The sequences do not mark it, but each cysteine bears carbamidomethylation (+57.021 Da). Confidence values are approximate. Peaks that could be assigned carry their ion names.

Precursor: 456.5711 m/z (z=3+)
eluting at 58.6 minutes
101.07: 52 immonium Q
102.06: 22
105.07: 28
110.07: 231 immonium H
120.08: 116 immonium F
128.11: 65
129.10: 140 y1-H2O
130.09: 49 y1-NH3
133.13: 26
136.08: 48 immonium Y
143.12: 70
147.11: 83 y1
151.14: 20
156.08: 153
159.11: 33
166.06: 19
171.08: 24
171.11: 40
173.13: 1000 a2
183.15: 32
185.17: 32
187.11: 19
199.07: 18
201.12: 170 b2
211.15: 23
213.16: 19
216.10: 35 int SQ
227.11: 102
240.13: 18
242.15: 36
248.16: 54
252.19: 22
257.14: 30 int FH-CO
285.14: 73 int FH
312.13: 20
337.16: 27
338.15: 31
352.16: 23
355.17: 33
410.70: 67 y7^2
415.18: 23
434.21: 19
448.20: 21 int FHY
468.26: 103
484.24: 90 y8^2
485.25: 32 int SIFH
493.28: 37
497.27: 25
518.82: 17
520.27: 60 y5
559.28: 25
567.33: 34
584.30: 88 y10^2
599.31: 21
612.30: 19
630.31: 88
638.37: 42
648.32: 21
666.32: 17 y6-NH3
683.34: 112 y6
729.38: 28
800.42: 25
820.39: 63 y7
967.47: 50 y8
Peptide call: SISIFHYGTSQK (99%)
Formula: C62H94N16O19; Theoretical neutral mass: 1366.6881 Da; Matched intensity: 63%; Bonds covered: 6 of 11; Source protein: S-adenosylmethionine synthase isoform type-2 (MAT2A, P31153); Location: 329-340; Taxon: Homo sapiens; Order not shown by the fragments: S1-I2, S3-I4, G8-Q11

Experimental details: The sample was taken from Homo sapiens. Conditions of this sample: material: cultured cells; fraction: HILIC fraction 10. The peptide ions were fragmented by HCD.